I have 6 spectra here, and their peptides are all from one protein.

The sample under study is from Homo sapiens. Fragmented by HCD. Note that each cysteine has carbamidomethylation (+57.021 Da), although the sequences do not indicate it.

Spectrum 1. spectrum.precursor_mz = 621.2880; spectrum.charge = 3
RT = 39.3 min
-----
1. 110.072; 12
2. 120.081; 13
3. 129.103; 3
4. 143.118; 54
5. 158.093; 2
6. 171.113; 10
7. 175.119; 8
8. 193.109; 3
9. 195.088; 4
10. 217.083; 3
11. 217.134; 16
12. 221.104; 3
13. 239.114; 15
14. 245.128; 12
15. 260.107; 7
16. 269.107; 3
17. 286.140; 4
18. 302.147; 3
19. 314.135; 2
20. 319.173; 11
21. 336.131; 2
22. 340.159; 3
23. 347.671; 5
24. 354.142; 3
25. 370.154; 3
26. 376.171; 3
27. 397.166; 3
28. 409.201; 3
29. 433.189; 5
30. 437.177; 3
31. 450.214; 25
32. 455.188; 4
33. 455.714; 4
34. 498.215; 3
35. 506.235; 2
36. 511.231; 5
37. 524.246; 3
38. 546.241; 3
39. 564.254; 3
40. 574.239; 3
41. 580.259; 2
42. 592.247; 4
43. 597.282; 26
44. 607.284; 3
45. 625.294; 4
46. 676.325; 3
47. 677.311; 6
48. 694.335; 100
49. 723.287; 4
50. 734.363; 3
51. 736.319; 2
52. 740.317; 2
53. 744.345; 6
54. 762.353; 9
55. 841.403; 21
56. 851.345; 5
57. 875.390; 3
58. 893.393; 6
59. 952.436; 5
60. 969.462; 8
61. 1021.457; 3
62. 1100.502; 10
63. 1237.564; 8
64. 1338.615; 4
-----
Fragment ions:
175.12,y1
319.17,y3
450.21,y4
597.28,y5
694.34,y6
347.67,y6++
841.40,y7
969.46,y8
1100.50,y9
1237.56,y10
1338.62,y11
171.11,b2
286.14,b3
524.25,b5
625.29,b6
762.35,b7
893.39,b8
1021.46,b9
511.23,b9++
158.09,y1-NH3
302.15,y3-NH3
433.19,y4-NH3
580.26,y5-NH3
676.33,y6-H2O
677.31,y6-NH3
952.44,y8-NH3
506.24,b5-H2O
607.28,b6-H2O
744.35,b7-H2O
875.39,b8-H2O
143.12,a2
734.36,a7
217.08,internal DT
217.13,internal FP-CO
221.10,internal TH-H2O
239.11,internal TH
245.13,internal FP
260.11,internal MQ
269.11,internal HM
336.13,internal DTH-H2O
340.16,internal THT
354.14,internal DTH
370.15,internal THM
376.17,internal HTH
397.17,internal HMQ
455.19,internal DTHT
498.22,internal THMQ
110.07,imm H
120.08,imm F
Peptide call: GIDTHTHMQFPFMGSR - 99%

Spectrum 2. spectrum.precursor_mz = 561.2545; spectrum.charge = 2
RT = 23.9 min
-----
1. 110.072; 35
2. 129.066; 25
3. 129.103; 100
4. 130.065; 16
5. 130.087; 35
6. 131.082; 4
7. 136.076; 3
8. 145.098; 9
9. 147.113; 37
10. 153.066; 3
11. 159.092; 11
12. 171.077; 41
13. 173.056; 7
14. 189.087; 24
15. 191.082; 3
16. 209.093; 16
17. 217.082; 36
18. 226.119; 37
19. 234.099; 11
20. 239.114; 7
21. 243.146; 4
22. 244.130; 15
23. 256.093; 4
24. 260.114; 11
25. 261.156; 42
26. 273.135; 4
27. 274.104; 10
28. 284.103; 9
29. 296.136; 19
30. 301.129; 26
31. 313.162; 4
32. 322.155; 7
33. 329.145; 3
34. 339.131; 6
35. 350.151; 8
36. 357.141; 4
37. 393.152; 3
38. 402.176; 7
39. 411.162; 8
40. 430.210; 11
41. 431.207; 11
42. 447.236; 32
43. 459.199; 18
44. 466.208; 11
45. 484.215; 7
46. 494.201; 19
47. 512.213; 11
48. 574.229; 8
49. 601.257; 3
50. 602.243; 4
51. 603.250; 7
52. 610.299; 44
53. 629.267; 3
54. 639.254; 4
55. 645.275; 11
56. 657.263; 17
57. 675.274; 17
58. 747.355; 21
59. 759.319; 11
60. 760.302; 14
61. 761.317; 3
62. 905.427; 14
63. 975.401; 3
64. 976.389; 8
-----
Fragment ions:
147.11,y1
261.16,y2
447.24,y3
610.30,y4
747.36,y5
905.43,y7
217.08,b2
274.10,b3
512.21,b5
675.27,b6
975.40,b8
129.10,y1-H2O
130.09,y1-NH3
243.15,y2-H2O
244.13,y2-NH3
430.21,y3-NH3
256.09,b3-H2O
357.14,b4-H2O
494.20,b5-H2O
657.26,b6-H2O
189.09,a2
484.22,a5
173.06,internal DG
239.11,internal TH
273.14,internal HY-CO
296.14,internal GTH
301.13,internal HY
322.16,internal YW-CO
350.15,internal YW
402.18,internal THY
411.16,internal DGTH
459.20,internal GTHY
110.07,imm H
136.08,imm Y
159.09,imm W
Peptide call: TDGTHYWNK - 99%

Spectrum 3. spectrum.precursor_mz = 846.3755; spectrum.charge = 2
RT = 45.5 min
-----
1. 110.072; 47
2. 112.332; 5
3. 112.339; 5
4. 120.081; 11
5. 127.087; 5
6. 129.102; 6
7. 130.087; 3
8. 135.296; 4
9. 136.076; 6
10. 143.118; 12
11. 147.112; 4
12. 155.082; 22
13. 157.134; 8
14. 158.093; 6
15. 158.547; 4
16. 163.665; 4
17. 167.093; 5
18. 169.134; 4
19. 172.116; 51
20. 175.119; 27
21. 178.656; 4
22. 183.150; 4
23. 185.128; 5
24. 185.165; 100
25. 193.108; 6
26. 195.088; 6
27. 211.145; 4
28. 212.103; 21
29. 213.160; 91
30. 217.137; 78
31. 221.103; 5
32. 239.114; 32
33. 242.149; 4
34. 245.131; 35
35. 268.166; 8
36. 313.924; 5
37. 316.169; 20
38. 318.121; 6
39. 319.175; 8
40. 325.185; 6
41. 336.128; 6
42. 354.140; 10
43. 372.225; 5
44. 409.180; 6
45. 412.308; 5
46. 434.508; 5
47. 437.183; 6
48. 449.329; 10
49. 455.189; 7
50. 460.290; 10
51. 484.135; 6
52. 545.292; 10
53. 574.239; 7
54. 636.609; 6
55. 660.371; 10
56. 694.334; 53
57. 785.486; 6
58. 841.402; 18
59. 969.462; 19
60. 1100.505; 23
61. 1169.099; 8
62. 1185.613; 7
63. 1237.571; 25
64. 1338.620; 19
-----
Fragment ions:
175.12,y1
319.18,y3
694.33,y6
841.40,y7
969.46,y8
1100.51,y9
1237.57,y10
1338.62,y11
354.14,b3
455.19,b4
158.09,y1-NH3
336.13,b3-H2O
437.18,b4-H2O
574.24,b5-H2O
110.07,imm H
120.08,imm F
Peptide call: DTHTHMQFPFMGSR - 99%

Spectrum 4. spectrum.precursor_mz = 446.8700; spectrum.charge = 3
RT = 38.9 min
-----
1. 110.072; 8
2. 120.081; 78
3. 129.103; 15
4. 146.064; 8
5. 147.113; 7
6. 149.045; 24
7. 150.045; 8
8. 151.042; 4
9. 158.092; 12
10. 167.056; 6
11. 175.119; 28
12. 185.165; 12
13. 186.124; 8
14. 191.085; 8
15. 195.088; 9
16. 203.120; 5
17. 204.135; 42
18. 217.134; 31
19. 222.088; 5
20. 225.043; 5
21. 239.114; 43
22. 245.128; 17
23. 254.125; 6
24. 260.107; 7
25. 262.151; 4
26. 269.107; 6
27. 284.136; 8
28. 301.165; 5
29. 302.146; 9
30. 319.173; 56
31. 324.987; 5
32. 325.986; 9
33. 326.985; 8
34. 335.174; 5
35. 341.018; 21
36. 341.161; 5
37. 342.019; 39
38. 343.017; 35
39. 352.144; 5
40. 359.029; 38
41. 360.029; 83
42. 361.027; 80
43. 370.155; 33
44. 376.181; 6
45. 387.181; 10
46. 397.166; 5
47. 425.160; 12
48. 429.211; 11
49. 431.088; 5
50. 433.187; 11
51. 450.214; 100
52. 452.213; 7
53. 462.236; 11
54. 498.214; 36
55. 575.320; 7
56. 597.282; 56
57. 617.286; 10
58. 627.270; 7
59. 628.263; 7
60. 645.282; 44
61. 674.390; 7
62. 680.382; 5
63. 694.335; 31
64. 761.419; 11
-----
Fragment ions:
175.12,y1
262.15,y2
319.17,y3
450.21,y4
597.28,y5
694.34,y6
239.11,b2
370.16,b3
498.21,b4
645.28,b5
158.09,y1-NH3
245.13,y2-NH3
301.17,y3-H2O
302.15,y3-NH3
433.19,y4-NH3
352.14,b3-H2O
627.27,b5-H2O
617.29,a5
260.11,internal MQ
269.11,internal HM
397.17,internal HMQ
110.07,imm H
120.08,imm F
Peptide call: THMQFPFMGSR - 90%

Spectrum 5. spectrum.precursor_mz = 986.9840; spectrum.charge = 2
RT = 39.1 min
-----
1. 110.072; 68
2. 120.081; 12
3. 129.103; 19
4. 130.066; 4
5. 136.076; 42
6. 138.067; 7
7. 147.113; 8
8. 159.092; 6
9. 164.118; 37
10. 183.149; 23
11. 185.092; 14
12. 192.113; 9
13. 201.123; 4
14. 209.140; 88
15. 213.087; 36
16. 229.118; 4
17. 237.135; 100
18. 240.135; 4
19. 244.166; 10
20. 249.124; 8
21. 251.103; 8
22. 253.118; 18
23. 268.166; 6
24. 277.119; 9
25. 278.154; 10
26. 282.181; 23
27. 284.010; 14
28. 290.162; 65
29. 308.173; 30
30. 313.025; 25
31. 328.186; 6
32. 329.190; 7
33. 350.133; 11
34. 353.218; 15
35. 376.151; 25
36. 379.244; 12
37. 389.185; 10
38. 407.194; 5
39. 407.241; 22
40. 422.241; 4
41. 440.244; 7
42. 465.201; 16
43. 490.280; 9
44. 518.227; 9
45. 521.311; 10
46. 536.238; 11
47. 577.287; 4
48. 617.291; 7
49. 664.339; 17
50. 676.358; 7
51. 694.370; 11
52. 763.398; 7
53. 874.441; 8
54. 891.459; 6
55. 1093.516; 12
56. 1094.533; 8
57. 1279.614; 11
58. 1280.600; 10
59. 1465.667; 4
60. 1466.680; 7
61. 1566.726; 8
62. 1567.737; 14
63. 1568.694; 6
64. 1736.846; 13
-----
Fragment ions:
147.11,y1
278.15,y2
407.19,y3
536.24,y4
664.34,y5
763.40,y6
891.46,y7
1093.52,y9
1279.61,y10
1465.67,y11
1566.73,y12
1736.85,y14
237.14,b2
308.17,b3
407.24,b4
694.37,b6
129.10,y1-H2O
389.19,y3-H2O
518.23,y4-H2O
874.44,y7-NH3
290.16,b3-H2O
490.28,b5-H2O
676.36,b6-H2O
209.14,a2
379.24,a4
201.12,internal VT
110.07,imm H
159.09,imm W
1567.74,y12 13C
Peptide call: HVAVTWWSDQVKEEMK - 99%

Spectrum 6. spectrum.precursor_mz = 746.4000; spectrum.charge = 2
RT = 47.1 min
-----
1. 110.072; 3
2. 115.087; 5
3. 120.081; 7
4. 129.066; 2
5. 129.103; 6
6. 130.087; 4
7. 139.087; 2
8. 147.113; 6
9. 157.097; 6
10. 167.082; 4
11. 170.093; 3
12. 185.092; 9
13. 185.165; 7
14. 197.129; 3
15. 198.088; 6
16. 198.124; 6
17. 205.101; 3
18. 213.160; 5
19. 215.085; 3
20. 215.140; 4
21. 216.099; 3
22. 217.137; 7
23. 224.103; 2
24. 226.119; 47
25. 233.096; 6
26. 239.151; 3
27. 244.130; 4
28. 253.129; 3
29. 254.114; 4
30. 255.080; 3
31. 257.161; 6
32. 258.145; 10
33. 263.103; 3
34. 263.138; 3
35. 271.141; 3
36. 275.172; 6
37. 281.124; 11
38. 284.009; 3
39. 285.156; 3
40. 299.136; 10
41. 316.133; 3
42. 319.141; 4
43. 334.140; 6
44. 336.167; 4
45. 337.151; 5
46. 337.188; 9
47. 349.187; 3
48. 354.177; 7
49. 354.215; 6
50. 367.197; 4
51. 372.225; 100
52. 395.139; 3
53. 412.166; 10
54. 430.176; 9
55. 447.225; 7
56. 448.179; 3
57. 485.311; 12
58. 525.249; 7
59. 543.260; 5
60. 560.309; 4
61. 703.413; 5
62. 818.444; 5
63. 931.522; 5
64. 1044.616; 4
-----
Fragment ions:
147.11,y1
275.17,y2
372.23,y3
485.31,y4
703.41,y6
818.44,y7
931.52,y8
1044.62,y9
216.10,b3
448.18,b5
129.10,y1-H2O
130.09,y1-NH3
257.16,y2-H2O
258.15,y2-NH3
354.22,y3-H2O
198.09,b3-H2O
299.14,b4-H2O
430.18,b5-H2O
543.26,b6-H2O
198.12,internal PQ-CO
205.10,internal TM-CO
215.09,internal TM-H2O
226.12,internal PQ
233.10,internal TM
263.10,internal DF
334.14,internal DFA
447.23,internal TTMI
120.08,imm F
Peptide call: GGTTMIIDFAIPQK - 99%

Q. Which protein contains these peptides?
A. Dihydropyrimidinase (DPYS, Q14117).

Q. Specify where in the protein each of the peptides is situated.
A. GIDTHTHMQFPFMGSR (63-78), DTHTHMQFPFMGSR (65-78), THMQFPFMGSR (68-78), GGTTMIIDFAIPQK (93-106), HVAVTWWSDQVKEEMK (132-147), TDGTHYWNK (279-287).

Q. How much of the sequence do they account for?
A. That is 55 of 519 residues, so 11%.